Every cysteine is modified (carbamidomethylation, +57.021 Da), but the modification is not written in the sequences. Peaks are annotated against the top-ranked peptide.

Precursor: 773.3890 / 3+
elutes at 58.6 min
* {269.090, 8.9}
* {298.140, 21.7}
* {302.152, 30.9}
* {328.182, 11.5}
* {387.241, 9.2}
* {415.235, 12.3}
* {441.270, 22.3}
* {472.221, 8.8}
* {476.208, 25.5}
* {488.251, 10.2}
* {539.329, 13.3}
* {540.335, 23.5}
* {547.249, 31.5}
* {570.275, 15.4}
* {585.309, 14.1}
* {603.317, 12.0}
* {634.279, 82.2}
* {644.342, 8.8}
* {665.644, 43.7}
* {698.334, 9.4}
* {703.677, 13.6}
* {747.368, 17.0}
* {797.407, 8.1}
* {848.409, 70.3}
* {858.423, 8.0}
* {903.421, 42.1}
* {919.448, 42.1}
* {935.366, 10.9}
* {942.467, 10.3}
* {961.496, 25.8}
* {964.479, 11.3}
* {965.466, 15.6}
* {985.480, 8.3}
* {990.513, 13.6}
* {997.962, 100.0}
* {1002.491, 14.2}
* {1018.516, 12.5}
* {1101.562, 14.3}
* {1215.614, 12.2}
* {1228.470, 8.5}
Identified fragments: 476.208 = y4; 547.249 = y5 +A; 634.279 = y6 +S; 747.368 = y7 +I; 848.409 = y8 +T; 919.448 = y9 +A; 1018.516 = y10 +V; 858.423 = y16++; 302.152 = b3 +AVM; 415.235 = b4 +I; 603.317 = b6 +ST; 585.309 = b6-H2O; 387.241 = a4; 570.275 = internal-PEEIT; 698.334 = internal-PEEITQ
Peptide: AVMISTPEEITQVATISAN(+0.98)GER
Certainty: fairly high, 85%
Not ruled out: none of these (very low, 15%)
Mass error: -0.8 ppm; Intensity explained: 45%; Backbone bonds with an ion: 10 of 21; Observed mass: 2317.145 Da; Order taken from the database: A1-M3, S5-T6, P7-Q12, N19-R22

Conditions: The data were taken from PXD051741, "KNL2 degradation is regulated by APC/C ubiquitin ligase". This sample is of Arabidopsis thaliana origin. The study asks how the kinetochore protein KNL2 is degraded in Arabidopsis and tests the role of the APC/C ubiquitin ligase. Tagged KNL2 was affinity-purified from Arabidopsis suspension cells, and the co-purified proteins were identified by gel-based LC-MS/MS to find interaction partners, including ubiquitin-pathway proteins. Conditions of this sample: extract: IgG bead affinity purification, in-gel tryptic digest. Enzyme used for proteolysis: trypsin. Analysis was carried out on maXis.